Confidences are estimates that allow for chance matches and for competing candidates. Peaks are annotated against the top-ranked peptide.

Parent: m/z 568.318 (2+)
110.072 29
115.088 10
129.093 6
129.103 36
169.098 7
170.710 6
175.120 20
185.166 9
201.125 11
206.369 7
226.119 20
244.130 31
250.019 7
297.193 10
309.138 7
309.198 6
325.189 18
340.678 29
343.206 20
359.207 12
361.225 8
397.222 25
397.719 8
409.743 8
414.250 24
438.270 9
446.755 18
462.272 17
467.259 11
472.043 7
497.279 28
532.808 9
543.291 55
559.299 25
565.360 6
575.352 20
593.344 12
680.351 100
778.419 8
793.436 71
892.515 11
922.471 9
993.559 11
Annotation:
imm. H	110.07
a2	115.09
int. AP	169.10
y1	175.12
int. TV	201.13
b3-H2O	226.12
b3	244.13
b4-H2O	325.19
y6 2+	340.68
y3	343.21
y7 2+	397.22
y4	414.25
b5-H2O	438.27
y8 2+	446.76
y9 2+	497.28
y5	543.29
b6	593.34
y6	680.35
b8	793.44
y8	892.52
y9	993.56
Plausible peptides:
1) AATVLHEAPAR (99%)
Elemental formula: C49H82N16O15; Backbone bonds with an ion: 8 of 10; From protein: ROK family protein (C3Y92_12330, A0A4P6HMM0); Position in protein: 313-323; Measured neutral mass: 1134.621 Da; Order not shown by the fragments: P9-A10

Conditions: The sample: material: cells; genotype: wild type; treatment: electron donor: methanol; dose: 20 mM; medium: sulfate basal medium with cobalt and vitamin B12; time: mid-exponential phase. Protein digestion was performed with trypsin. MS/MS on Orbitrap Exploris 480, fragmentation by HCD.